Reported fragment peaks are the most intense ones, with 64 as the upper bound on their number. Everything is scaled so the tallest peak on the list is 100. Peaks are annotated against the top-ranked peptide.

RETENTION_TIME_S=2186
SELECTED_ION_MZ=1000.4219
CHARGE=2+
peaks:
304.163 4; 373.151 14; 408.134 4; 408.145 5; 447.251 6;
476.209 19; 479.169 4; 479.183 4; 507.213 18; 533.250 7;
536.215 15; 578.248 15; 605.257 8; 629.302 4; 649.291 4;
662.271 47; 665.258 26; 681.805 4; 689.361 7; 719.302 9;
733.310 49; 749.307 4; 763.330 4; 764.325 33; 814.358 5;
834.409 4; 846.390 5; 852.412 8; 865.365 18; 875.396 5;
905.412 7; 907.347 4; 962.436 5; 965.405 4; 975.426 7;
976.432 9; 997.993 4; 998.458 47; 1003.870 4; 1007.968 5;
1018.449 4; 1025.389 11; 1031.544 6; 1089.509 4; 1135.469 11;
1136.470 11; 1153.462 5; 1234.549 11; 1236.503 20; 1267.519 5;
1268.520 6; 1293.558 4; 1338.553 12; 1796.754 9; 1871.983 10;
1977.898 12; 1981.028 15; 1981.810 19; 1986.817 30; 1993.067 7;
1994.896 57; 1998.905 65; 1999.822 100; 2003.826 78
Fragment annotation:
y2 +ER 304.163
y4 +GD 476.209
y5 +E 605.257
y6 +G 662.271
y7 +A 733.310
y8 +I 846.390
y9 +E 975.426
y10 +C[Carbamidomethyl] 1135.469
y11 +T 1236.503
y14++ +YEV 814.358
b3 +AWD 373.151
b4 +Y 536.215
b5 +E 665.258
b6 +V 764.325
b7 +T 865.365
b8 +C[Carbamidomethyl] 1025.389
b10 +EI 1267.519
b11 +A 1338.553
p 1999.822
y10 iso1 1136.470
b10 iso1 1268.520
Ranked matches:
  AWDYEVTC[Carbamidomethyl]EIAGEGDER | 99%
Modifications: carbamidomethylation on C8
Chemical formula: C84H122N22O33S
Monoisotopic mass: 1998.8265 Da
Precursor error: +1.4 ppm
Share of listed intensity explained: 44%
Cleavages seen: 12 of 16
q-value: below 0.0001
Organism: Caulobacter vibrioides
Precursor neutral mass: 1998.829 Da

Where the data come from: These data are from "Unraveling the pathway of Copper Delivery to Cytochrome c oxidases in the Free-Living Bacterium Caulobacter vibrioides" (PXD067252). The sample was taken from Caulobacter vibrioides NA1000. Experimental condition: strain: NA1000; material: whole cells. Digestion was done with trypsin. Measured on timsTOF Pro.